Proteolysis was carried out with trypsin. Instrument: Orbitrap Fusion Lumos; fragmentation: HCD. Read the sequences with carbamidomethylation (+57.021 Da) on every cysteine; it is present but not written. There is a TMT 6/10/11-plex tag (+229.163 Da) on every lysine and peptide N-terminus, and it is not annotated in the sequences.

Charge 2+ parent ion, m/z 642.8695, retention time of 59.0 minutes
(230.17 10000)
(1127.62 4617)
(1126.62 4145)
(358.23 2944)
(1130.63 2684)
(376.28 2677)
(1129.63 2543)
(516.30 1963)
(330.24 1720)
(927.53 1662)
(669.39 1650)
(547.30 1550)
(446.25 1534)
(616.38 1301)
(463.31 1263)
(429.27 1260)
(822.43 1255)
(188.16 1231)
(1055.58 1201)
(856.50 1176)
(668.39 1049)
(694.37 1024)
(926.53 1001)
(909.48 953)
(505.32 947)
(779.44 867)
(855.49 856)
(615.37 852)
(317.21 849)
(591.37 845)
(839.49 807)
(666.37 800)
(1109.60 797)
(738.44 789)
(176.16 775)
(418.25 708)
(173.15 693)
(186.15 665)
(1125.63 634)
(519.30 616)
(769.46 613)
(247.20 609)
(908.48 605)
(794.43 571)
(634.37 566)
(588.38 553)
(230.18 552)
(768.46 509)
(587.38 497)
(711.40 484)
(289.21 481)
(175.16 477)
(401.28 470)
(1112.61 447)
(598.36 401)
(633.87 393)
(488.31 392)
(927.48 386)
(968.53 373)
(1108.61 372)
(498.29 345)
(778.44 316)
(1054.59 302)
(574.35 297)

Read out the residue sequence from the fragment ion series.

Precursor m/z 642.8695 at 2+ works out to 1283.724 Da neutral mass.

Start at 19.018 (water plus a proton) and follow the y series from the C-terminus:
y1 376.28: +357.26 = K(+229.16)
y2 463.31: +87.03 = S
y3 591.37: +128.06 = Q
y4 738.44: +147.07 = F
y5 839.49: +101.05 = T
y6 968.53: +129.04 = E
What remains between the final y ion and the whole peptide (MH+)? 316.20 = S with the terminal +229.16

b series | from N-terminus | start H+ (1.007):
b1 317.21: +316.20 = S with the terminal +229.16
b2 446.25: +129.04 = E
b3 547.30: +101.05 = T
b4 694.37: +147.07 = F
b5 822.43: +128.06 = Q
Beyond the last b ion, up to the whole peptide (MH+, less water): 444.29 = a gap, perhaps K(+229.16) + S

SETFQSK, calculated mass 1283.713 Da, is the peptide that was matched.

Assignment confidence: confident, 99%
What each peak is: 230.17 (tag ion) | 289.21 (a(1)) | 317.21 (b(1)) | 376.28 (y(1)) | 418.25 (a(2)) | 446.25 (b(2)) | 463.31 (y(2)) | 519.30 (a(3)) | 547.30 (b(3)) | 574.35 (y(3)-NH3) | 591.37 (y(3)) | 633.87 (p-H2O^2+) | 634.37 (p-H2O^2+ isotope) | 666.37 (a(4)) | 694.37 (b(4)) | 738.44 (y(4)) | 794.43 (a(5)) | 822.43 (b(5)) | 839.49 (y(5)) | 968.53 (y(6))
Likely co-fragmented peptide: QASVYEK, charge 2, m/z 641.88; its peaks: 429.27 (b(2)) | 505.32 (y(2)) | 516.30 (b(3)) | 615.37 (b(4)) | 668.39 (y(3)) | 778.44 (b(5))